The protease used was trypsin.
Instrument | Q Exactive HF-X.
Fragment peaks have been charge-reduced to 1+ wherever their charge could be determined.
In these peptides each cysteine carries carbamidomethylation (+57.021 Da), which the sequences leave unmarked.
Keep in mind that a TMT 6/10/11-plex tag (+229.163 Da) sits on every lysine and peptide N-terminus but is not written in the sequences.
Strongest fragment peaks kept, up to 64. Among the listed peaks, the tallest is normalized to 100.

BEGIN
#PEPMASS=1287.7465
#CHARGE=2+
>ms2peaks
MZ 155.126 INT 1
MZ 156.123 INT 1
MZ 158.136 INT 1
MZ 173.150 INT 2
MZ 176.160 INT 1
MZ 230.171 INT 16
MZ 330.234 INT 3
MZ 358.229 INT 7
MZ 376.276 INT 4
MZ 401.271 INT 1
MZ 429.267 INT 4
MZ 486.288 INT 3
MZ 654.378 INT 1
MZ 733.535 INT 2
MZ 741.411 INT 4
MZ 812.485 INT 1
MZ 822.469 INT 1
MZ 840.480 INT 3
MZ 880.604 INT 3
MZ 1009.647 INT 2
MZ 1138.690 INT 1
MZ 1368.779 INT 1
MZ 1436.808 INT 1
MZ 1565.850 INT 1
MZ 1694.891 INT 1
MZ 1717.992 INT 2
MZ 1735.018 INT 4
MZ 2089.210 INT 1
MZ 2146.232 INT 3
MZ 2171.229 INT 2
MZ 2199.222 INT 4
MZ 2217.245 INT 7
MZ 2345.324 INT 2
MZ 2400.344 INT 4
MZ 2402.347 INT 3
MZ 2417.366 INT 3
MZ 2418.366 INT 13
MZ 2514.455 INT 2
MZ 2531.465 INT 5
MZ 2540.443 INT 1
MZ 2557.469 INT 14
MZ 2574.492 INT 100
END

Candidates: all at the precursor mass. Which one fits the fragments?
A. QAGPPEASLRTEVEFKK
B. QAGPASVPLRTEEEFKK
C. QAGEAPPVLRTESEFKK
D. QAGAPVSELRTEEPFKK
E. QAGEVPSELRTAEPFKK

B, namely QAGPASVPLRTEEEFKK.

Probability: 99%
What each peak is: 376.28 is y(1); 733.54 is y(2); 880.60 is y(3); 1009.65 is y(4); 1138.69 is y(5); 1368.78 is y(7); 1735.02 is y(10); 2089.21 is y(14); 2146.23 is y(15); 358.23 is b(1); 429.27 is b(2); 486.29 is b(3); 654.38 is b(5); 741.41 is b(6); 840.48 is b(7); 1436.81 is b(12); 1565.85 is b(13); 1694.89 is b(14); 2199.22 is b(16); 1717.99 is y(10)-NH3; 822.47 is b(7)-H2O; 330.23 is a(1); 401.27 is a(2); 812.49 is a(7); 2171.23 is a(16); 2574.49 is prec; 230.17 is cleaved tag